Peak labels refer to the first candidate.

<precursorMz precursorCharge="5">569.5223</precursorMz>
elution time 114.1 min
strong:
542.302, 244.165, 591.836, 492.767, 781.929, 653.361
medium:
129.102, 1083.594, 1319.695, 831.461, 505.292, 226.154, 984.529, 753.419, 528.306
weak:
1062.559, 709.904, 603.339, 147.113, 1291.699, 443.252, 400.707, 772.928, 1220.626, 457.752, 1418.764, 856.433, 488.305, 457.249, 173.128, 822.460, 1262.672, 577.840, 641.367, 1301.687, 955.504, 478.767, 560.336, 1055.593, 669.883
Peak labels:
mz,ion
147.113,y1 +K
244.165,y2 +P
488.305,y8²⁺
653.361,y11²⁺ +TND
709.904,y12²⁺ +I
753.419,y13²⁺ +S
781.929,y14²⁺ +G
831.461,y15²⁺ +V
226.154,b2 +KP
400.707,b7²⁺
457.249,b8²⁺ +I
984.529,b9 +A
492.767,b9²⁺
1083.594,b10 +V
542.302,b10²⁺
591.836,b11²⁺ +V
641.367,b12²⁺ +V
669.883,b13²⁺ +G
129.102,y1-H2O
772.928,y14-H2O²⁺
822.460,y15-H2O²⁺
1291.699,b24-H2O²⁺
457.752,b8²⁺ iso1
Proposed sequence: KPTREGMIAVVVGSITNDVRLYTVPK
Assignment confidence: near certain
Close rivals: none
Modifications: none; Monoisotopic mass: 2842.5739 Da; Mass error: +0.4 ppm; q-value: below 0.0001; Protein: Large ribosomal subunit protein eL18 (LOC113498215, A0A7E5W030); Residues: 597-622

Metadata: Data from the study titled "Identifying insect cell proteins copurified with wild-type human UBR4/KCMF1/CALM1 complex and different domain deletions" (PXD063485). Species of origin: Trichoplusia ni. Sample details: strain: High Five cells; material: purified recombinant human UBR4/KCMF1/CALM1 complex with copurified insect proteins; extract: HisTrap affinity and size-exclusion purification. Protease for the digest: trypsin. Recorded with HCD fragmentation (instrument: Orbitrap Exploris 480).